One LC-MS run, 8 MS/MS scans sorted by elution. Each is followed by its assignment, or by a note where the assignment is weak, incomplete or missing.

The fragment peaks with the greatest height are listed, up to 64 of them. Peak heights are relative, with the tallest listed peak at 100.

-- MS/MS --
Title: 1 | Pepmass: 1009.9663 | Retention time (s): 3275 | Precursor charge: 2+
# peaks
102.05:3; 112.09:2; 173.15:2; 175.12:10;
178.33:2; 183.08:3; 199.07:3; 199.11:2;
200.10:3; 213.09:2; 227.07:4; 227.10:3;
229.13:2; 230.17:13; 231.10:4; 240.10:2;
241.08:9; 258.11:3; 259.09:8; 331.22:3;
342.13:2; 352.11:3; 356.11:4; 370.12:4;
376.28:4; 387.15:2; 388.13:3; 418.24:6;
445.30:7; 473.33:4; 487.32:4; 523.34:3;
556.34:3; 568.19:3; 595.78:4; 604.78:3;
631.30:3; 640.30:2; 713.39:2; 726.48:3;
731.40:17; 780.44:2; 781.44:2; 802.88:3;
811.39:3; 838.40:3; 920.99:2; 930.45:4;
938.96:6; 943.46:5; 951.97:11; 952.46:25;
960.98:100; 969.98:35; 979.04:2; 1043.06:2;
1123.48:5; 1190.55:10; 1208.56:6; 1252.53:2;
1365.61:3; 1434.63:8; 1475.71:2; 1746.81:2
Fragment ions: 175.12: y1 +R; 418.24: y4 +TAA; 731.40: y7 +ALE; 1123.48: y10 +C[+45.9877]QD; 1252.53: y11 +E; 1365.61: y12 +L; 331.22: b1 +[+229.1629]-T; 487.32: b2 +R; 229.13: y2-NH3; 713.39: y7-H2O; 1434.63: y13-H3PO4; 556.34: b3-H3PO4; 1190.55: b8-H3PO4; 595.78: b8-H3PO4(2+); 631.30: b9-H3PO4(2+); 802.88: b12-H3PO4(2+); 838.40: b13-H3PO4(2+); 960.98: prec-H3PO4(2+); 213.09: ET-H2O internal; 231.10: ET internal; 102.05: immonium E; 112.09: immonium R-NH3; 230.17: intact tag
Suggested sequence: [+229.1629]-TRS[+79.9663]LEC[+45.9877]QDALETAAR
Conf.: almost certain
Other contenders: none close
Modified residues: a TMT 6/10/11-plex tag on the N-terminus, phosphorylation on S3 and methylthio (MMTS) blocking on C6
Calculated mass: 2017.9165 Da
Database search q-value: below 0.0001
Measured neutral mass: 2017.918 Da
Order not fixed by the main ion series: C6-D8, A9-E11, T12-A14

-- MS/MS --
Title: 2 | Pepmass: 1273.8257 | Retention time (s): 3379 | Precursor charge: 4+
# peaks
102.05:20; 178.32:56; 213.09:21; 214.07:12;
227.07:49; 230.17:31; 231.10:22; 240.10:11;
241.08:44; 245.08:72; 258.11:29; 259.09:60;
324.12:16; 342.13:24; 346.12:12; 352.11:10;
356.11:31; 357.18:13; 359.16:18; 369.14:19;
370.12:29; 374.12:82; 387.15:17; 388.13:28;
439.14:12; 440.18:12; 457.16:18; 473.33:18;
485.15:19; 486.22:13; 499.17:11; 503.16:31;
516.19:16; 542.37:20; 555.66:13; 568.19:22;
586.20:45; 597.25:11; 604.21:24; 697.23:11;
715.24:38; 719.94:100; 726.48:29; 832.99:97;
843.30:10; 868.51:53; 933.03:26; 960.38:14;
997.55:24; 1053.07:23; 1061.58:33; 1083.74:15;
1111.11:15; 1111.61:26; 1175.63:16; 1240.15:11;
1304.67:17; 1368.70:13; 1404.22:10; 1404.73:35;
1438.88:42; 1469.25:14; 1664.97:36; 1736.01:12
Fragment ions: 473.33: y2 +PK[+229.1629]; 726.48: y4 +PR; 1083.74: y5 +K[+229.1629]; 542.37: y5(2+); 1438.88: y8 +PEE; 719.94: y8(2+); 1664.97: y10 +PE; 832.99: y10(2+); 555.66: y10(3+); 1736.01: y11 +A; 868.51: y11(2+); 933.03: y12(2+) +E; 997.55: y13(2+) +E; 1061.58: y14(2+) +Q; 1111.11: y15(2+) +V; 1175.63: y16(2+) +E; 1240.15: y17(2+) +E; 1304.67: y18(2+) +E; 1368.70: y19(2+) +Q; 1404.22: y20(2+) +A; 1053.07: y14-NH3(2+); 356.11: DEE-H2O internal; 357.18: EQV internal; 359.16: TEQ internal; 369.14: EEQ-H2O internal; 370.12: EEE-H2O internal; 374.12: DEE internal; 387.15: EEQ internal; 388.13: EEE internal; 486.22: EQVE internal; 516.19: QEEE internal; 102.05: immonium E; 230.17: intact tag; 1111.61: y15(2+) 13C
Suggested sequence: [+42.0106]-MSDEETEQVEEQYEEEEEAQEEEVQEEAPEPEEK[+229.1629]PRPK[+229.1629]
Conf.: highly likely
Other contenders: none close
Modified residues: acetylation on the N-terminus, a TMT 6/10/11-plex tag on K34 and a TMT 6/10/11-plex tag on K38
Calculated mass: 5091.2716 Da
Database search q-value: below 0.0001
Measured neutral mass: 5091.274 Da
Order not fixed by the main ion series: M1-E18, P29-E30, P31-E33, P35-R36, P37-K38

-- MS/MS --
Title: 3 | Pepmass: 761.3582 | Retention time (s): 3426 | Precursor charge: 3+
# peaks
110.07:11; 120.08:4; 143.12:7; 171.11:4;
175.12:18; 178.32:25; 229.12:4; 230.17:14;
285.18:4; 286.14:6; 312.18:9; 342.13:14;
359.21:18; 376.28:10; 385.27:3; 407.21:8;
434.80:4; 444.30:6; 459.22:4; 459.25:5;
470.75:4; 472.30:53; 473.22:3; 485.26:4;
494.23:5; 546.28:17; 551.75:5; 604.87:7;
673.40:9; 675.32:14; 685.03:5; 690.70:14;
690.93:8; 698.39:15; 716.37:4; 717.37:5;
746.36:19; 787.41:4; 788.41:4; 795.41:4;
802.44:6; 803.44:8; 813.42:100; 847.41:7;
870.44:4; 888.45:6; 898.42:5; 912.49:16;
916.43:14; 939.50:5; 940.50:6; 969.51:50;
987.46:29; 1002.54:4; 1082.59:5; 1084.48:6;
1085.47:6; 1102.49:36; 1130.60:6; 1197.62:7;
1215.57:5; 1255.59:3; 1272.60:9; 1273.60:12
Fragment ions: 175.12: y1 +R; 312.18: y2 +H; 459.25: y3 +F; 546.28: y4 +S; 675.32: y5 +E; 746.36: y6 +A; 847.41: y7 +T; 359.21: b1 +[+229.1629]-E; 472.30: b2 +L; 698.39: b4 +PE; 813.42: b5 +D; 912.49: b6 +V; 969.51: b7 +G; 1082.59: b8 +L; 1197.62: b9 +D; 916.43: y8-H3PO4; 987.46: y9-H3PO4; 494.23: y9-H3PO4(2+); 1102.49: y10-H3PO4; 551.75: y10-H3PO4(2+); 1215.57: y11-H3PO4; 1272.60: y12-H3PO4; 795.41: b5-H2O; 444.30: a2; 143.12: GL-CO internal; 171.11: GL internal; 229.12: LD internal; 286.14: GLD internal; 342.13: PED internal; 110.07: immonium H; 120.08: immonium F; 230.17: intact tag; 1273.60: y12-H3PO4 13C
Suggested sequence: [+229.1629]-ELPEDVGLDAS[+79.9663]TAESFHR
Conf.: highly likely
Other contenders: none close
Modified residues: a TMT 6/10/11-plex tag on the N-terminus and phosphorylation on S11
Calculated mass: 2281.0467 Da
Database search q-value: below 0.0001
Measured neutral mass: 2281.053 Da
Order not fixed by the main ion series: P3-E4, A10-S11

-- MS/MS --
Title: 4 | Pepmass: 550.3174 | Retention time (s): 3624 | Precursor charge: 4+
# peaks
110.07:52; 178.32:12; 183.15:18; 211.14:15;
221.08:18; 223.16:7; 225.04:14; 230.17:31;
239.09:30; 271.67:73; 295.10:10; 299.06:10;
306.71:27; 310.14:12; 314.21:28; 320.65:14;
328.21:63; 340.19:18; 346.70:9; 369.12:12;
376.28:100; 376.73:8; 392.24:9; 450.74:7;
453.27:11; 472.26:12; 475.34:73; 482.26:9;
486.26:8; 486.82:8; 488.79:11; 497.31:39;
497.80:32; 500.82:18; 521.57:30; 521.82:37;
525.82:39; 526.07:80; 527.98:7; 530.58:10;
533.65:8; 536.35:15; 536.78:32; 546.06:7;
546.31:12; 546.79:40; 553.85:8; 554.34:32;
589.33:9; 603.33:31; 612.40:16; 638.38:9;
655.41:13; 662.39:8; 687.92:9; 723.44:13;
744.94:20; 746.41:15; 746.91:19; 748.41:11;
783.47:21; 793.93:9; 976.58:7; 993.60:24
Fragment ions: 376.28: y1 +K[+229.1629]; 475.34: y2 +V; 612.40: y3 +H; 306.71: y3(2+); 783.47: y5 +GN; 392.24: y5(2+); 993.60: y7 +PI; 497.31: y7(2+); 553.85: y8(2+) +L; 723.44: y11(2+) +PLE; 320.65: b3(2+) +[+229.1629]-RSS[+79.9663]; 482.26: b6(2+) +LPL; 546.79: b7(2+) +E; 603.33: b8(2+) +L; 793.93: b12(2+); 976.58: y7-NH3; 488.79: y7-NH3(2+); 271.67: b3-H3PO4(2+); 655.41: b4-H3PO4; 328.21: b4-H3PO4(2+); 376.73: b5-H3PO4(2+); 497.80: b7-H3PO4(2+); 554.34: b8-H3PO4(2+); 687.92: b11-H3PO4(2+); 744.94: b12-H3PO4(2+); 525.82: prec-H3PO4(4+); 546.06: prec-NH3(4+); 183.15: LP-CO internal; 211.14: LP internal; 340.19: PLE internal; 453.27: LPLE internal; 110.07: immonium H; 230.17: intact tag; 526.07: prec-H3PO4(4+) 13C; 546.31: prec-NH3(4+) 13C
Suggested sequence: [+229.1629]-RSS[+79.9663]LPLELPIGNHVK[+229.1629]
Conf.: more likely than not
Other contenders: [+229.1629]-RS[+79.9663]SLPLELPIGNHVK[+229.1629] (less likely)
Same sequence; the site is what is uncertain.
Measured neutral mass: 2197.240 Da

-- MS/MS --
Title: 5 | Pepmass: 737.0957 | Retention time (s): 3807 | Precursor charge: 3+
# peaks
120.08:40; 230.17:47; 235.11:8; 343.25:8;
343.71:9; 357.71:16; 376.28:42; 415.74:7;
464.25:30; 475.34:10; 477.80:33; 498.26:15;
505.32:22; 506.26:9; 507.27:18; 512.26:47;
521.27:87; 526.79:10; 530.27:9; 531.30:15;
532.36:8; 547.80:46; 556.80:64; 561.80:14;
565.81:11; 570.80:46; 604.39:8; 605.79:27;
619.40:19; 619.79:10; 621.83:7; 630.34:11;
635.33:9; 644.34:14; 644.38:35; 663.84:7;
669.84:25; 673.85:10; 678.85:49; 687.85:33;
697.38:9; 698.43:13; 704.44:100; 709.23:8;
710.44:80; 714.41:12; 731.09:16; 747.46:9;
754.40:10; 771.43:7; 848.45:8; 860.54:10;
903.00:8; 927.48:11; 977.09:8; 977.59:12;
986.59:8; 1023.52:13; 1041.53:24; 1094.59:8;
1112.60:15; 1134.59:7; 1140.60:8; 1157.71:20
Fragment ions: 376.28: y1 +K[+229.1629]; 475.34: y2 +V; 532.36: y3 +G; 619.40: y4 +S; 747.46: y5 +Q; 860.54: y6 +L; 1157.71: y9 +PSL; 343.25: b1 +[+229.1629]-L; 526.79: b7(2+); 477.80: b7-H3PO4(2+); 704.44: prec-H3PO4(3+); 731.09: prec-H2O(3+); 230.17: intact tag
Suggested sequence: [+229.1629]-LS[+79.9663]LVSRSPSLLQSGVK[+229.1629]
Conf.: about even
Other contenders: [+229.1629]-LSLVSRS[+79.9663]PSLLQSGVK[+229.1629] (less likely); [+229.1629]-LSLVS[+79.9663]RSPSLLQSGVK[+229.1629] (less likely)
Same sequence; the site is what is uncertain.
Measured neutral mass: 2208.265 Da

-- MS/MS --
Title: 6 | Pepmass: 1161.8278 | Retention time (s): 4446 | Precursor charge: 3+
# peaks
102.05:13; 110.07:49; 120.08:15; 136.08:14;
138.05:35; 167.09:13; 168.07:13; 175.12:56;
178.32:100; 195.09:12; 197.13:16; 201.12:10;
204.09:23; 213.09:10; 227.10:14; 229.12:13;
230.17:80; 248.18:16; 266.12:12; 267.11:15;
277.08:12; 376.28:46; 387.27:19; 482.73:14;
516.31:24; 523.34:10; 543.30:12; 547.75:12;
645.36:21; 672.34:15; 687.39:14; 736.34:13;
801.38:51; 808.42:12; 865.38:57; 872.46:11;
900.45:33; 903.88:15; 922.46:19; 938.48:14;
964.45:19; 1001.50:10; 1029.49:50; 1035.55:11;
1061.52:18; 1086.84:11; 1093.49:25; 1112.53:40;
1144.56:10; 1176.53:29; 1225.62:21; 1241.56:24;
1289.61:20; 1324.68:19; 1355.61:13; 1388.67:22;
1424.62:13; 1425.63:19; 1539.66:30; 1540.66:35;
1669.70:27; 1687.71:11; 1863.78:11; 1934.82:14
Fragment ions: 175.12: y1 +R; 387.27: y3 +LV; 516.31: y4 +E; 645.36: y5 +E; 808.42: y6 +Y; 922.46: y7 +N; 1035.55: y8 +I; 1241.56: y10 +GC[+45.9877]; 1355.61: y11 +N; 736.34: b4; 865.38: b5 +E; 964.45: b6 +V; 1093.49: b7 +E; 1424.62: y12-H3PO4; 1539.66: y13-H3PO4; 543.30: b3-CH4SO; 672.34: b4-CH4SO; 801.38: b5-CH4SO; 900.45: b6-CH4SO; 1029.49: b7-CH4SO; 1176.53: b8-CH4SO; 1289.61: b9-CH4SO; 1388.67: b10-CH4SO; 266.12: AGH internal; 102.05: immonium E; 110.07: immonium H; 136.08: immonium Y; 230.17: intact tag; 1425.63: y12-H3PO4 13C; 1540.66: y13-H3PO4 13C
Suggested sequence: [+229.1629]-M[+15.9949]TEEEVEM[+15.9949]LVAGHEDS[+79.9663]NGC[+45.9877]INYEELVR
Conf.: almost certain
Other contenders: none close
Modified residues: a TMT 6/10/11-plex tag on the N-terminus, oxidation on M1, oxidation on M8, phosphorylation on S16 and methylthio (MMTS) blocking on C19
Calculated mass: 3482.4590 Da
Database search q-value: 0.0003
Measured neutral mass: 3482.462 Da
Order not fixed by the main ion series: M1-E4, M8-S16, G18-C19, L25-V26

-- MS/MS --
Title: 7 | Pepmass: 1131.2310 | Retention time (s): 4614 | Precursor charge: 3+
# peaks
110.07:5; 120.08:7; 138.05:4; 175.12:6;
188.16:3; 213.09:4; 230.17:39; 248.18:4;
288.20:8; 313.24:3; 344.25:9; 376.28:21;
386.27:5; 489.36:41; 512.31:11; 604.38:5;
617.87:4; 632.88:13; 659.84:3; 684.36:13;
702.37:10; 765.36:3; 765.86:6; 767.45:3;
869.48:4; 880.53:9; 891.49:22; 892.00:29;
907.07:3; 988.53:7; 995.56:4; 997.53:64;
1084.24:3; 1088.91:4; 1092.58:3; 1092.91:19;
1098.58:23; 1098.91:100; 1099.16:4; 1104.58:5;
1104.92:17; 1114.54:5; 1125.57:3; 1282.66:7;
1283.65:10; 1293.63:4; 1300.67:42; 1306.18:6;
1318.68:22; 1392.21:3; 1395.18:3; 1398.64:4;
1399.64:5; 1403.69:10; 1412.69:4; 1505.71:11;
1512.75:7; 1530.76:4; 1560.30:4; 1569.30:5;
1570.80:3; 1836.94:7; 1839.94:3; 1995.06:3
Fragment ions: 376.28: y1 +K[+229.1629]; 489.36: y2 +L; 604.38: y3 +D; 767.45: y4 +Y; 880.53: y5 +I; 995.56: y6 +D; 632.88: y8(2+) +LR; 891.49: y13(2+); 997.53: y15(2+) +PD; 386.27: b1 +[+229.1629]-R; 702.37: b5; 1398.64: b11; 988.53: y15-H2O(2+); 512.31: b3-H2O; 684.36: b5-H2O; 1300.67: b11-H3PO4; 1512.75: b13-H3PO4; 1098.58: prec-H3PO4(3+); 1125.57: prec-NH3(3+); 213.09: DP internal; 230.17: intact tag; 892.00: y13(2+) 13C; 1399.64: b11 13C
Suggested sequence: [+229.1629]-RGSGDTS[+79.9663]SLIDPDTSLSELRDIYDLK[+229.1629]
Conf.: less likely
Other contenders: [+229.1629]-RGSGDT[+79.9663]SSLIDPDTSLSELRDIYDLK[+229.1629] (less likely); [+229.1629]-RGSGDTSS[+79.9663]LIDPDTSLSELRDIYDLK[+229.1629] (less likely); [+229.1629]-RGS[+79.9663]GDTSSLIDPDTSLSELRDIYDLK[+229.1629] (less likely)
Same sequence; the site is what is uncertain.
Measured neutral mass: 3390.671 Da

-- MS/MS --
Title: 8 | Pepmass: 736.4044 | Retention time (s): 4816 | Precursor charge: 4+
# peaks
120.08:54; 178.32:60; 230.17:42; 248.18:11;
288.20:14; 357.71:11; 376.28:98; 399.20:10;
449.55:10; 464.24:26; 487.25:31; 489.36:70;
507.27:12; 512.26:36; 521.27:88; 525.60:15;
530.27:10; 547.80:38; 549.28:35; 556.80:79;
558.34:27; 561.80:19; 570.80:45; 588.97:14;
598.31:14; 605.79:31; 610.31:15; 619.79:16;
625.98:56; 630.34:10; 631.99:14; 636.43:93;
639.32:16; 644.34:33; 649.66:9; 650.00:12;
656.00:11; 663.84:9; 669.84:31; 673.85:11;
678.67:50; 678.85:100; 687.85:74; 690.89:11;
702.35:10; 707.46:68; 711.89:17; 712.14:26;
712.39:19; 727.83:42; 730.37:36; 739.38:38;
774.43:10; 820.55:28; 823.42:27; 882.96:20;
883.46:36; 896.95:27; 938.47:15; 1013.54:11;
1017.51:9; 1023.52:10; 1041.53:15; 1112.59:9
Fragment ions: 376.28: y1 +K[+229.1629]; 489.36: y2 +L; 636.43: y3 +F; 707.46: y4 +A; 820.55: y5 +L; 639.32: b7(2+); 739.38: b9(2+) +SL; 525.60: b10(3+) +P; 823.42: b11(2+) +A; 549.28: b11(3+); 896.95: b12(2+) +F; 598.31: b12(3+); 631.99: b13(3+) +T; 610.31: b4-H3PO4; 730.37: b9-H2O(2+); 774.43: b11-H3PO4(2+); 938.47: b13-H2O(2+); 1017.51: b15-H2O(2+); 120.08: immonium F; 230.17: intact tag
Suggested sequence: [+229.1629]-SHSS[+79.9663]PK[+229.1629]DSLPAFTASALAFLK[+229.1629]
Conf.: about even
Other contenders: [+229.1629]-SHS[+79.9663]SPK[+229.1629]DSLPAFTASALAFLK[+229.1629] (less likely); [+229.1629]-S[+79.9663]HSSPK[+229.1629]DSLPAFTASALAFLK[+229.1629] (less likely)
Same sequence; the site is what is uncertain.
Measured neutral mass: 2941.588 Da

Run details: Species: Mus musculus. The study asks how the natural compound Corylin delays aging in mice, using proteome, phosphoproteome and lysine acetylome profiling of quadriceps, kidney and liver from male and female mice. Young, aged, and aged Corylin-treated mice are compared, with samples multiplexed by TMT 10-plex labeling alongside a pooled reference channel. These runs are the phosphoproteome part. Sample details: strain: C57BL/6J; material: quadriceps muscle; extract: TiO2 phosphopeptide enrichment (acetyl-lysine flow-through); sex: female; mixed groups: young, aged, aged + Corylin, pooled reference. Protein cleavage by trypsin. Tandem mass spectra were obtained on Orbitrap Fusion Lumos.